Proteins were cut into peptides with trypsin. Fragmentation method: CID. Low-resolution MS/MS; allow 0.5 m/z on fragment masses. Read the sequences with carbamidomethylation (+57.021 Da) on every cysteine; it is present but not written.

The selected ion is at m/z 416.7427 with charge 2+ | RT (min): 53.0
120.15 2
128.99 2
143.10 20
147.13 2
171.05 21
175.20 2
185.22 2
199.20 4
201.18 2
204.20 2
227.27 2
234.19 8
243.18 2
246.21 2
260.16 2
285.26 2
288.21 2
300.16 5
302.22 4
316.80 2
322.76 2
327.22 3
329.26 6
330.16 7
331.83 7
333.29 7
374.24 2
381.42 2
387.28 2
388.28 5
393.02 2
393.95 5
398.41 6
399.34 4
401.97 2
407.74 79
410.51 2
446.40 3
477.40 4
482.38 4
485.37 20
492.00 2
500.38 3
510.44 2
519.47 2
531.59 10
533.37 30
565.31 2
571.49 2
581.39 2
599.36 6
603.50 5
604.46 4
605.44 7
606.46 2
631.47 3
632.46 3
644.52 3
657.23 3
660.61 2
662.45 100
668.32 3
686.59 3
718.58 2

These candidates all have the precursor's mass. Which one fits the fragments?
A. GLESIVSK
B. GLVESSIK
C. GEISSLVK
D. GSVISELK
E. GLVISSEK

Final answer: A, GLESIVSK. Matches (b and y ions) = 14 for A, 8 for B, 8 for C, 4 for D and 6 for E.

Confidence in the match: 0.99
Peak assignments: 234.19 y2, 333.29 y3, 446.40 y4, 533.37 y5, 662.45 y6, 388.28 y7 2+, 171.05 b2, 300.16 b3, 387.28 b4, 500.38 b5, 599.36 b6, 482.38 b5-H2O, 581.39 b6-H2O, 668.32 b7-H2O, 143.10 a2, 407.74 precursor-H2O 2+